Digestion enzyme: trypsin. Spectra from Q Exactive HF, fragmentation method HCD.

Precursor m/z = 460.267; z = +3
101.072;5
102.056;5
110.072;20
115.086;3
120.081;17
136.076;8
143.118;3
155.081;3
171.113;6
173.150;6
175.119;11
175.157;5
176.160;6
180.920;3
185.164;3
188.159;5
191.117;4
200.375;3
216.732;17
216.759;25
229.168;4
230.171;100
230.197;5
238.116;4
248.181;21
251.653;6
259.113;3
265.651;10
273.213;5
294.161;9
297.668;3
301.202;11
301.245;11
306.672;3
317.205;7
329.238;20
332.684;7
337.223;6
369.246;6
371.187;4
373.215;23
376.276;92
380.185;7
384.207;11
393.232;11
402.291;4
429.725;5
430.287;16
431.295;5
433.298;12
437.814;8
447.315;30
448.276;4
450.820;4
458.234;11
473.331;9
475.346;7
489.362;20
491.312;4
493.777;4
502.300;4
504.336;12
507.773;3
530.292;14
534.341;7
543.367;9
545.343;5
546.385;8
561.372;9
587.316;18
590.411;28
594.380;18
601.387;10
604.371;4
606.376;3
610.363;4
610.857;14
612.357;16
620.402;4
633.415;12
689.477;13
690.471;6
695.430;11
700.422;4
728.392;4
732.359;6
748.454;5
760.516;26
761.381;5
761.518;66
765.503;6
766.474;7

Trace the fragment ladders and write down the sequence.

The 3+ precursor ion, m/z 460.267, has neutral mass 1377.779 Da.

y series | from C-terminus | start H2O + H+ (19.018):
y1 376.276: +357.258 = K(+229.16)
y2 447.315: +71.039 = A
y3 594.380: +147.065 = F
y4 695.430: +101.050 = T
Last y ion to whole peptide (MH+): 683.36 = a gap that this step does not resolve

b series from the N-terminal end, starting value H+ (1.007):
b1 393.232: +392.225 = Y with the terminal +229.16
b2 530.292: +137.060 = H
b3 587.316: +57.024 = G

Across the two ladders, b 587.316 to the complement of y 695.430: 97.05 = P

The peptide in the match is [TMT6plex]-YHGPTFAK[TMT6plex], at 1377.781 Da by calculation.

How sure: 0.99
Peak annotations:
ion	m/z
y(1)	376.276
y(2)	447.315
y(3)	594.380
y(4)	695.430
y(7)++	493.777
b(1)	393.232
b(2)	530.292
b(2)++	265.651
b(3)	587.316
b(3)++	294.161
y(2)-NH3	430.287
b(5)-H2O++	384.207
a(2)	502.300
imm(H)	110.072
imm(F)	120.081
imm(Y)	136.076
intact tag	230.171